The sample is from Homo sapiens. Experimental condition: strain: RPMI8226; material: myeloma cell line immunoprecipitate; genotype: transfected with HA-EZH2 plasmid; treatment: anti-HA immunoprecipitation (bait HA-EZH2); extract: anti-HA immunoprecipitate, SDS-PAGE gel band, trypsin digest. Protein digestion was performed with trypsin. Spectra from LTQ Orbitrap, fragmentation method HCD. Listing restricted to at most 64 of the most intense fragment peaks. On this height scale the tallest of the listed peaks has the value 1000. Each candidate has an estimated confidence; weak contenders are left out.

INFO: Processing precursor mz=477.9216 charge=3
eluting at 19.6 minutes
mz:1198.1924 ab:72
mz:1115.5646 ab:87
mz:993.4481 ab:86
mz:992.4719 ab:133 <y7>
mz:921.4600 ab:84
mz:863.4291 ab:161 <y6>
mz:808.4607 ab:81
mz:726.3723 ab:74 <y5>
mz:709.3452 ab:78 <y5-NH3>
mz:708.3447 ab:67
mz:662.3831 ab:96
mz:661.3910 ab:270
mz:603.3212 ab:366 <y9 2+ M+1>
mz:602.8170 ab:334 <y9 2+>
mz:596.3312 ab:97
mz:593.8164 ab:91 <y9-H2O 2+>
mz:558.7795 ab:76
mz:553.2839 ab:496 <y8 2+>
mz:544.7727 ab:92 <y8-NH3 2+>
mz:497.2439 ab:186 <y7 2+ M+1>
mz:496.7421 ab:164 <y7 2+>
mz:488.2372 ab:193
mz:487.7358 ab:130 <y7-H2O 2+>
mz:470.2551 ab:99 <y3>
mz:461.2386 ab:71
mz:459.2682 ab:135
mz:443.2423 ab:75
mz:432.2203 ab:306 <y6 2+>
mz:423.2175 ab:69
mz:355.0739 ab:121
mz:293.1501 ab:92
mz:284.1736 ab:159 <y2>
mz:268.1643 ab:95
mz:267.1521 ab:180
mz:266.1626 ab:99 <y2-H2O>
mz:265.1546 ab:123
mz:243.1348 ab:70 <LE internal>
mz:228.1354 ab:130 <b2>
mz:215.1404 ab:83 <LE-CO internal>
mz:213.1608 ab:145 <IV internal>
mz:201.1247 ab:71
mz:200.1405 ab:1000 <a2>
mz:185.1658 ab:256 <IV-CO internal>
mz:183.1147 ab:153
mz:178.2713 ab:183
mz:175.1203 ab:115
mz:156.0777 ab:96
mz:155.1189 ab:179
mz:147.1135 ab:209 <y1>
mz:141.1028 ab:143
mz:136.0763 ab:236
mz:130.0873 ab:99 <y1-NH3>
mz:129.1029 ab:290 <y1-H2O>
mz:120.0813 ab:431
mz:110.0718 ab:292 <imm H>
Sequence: NIVLEHQQWHK, probability 99%
PTMs: none
Elemental formula: C65H98N20O17
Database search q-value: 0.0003
From protein: snRNA-activating protein complex subunit 1 (SNAPC1, Q16533)
Species: Homo sapiens
Residues whose order the peaks leave open: N1-I2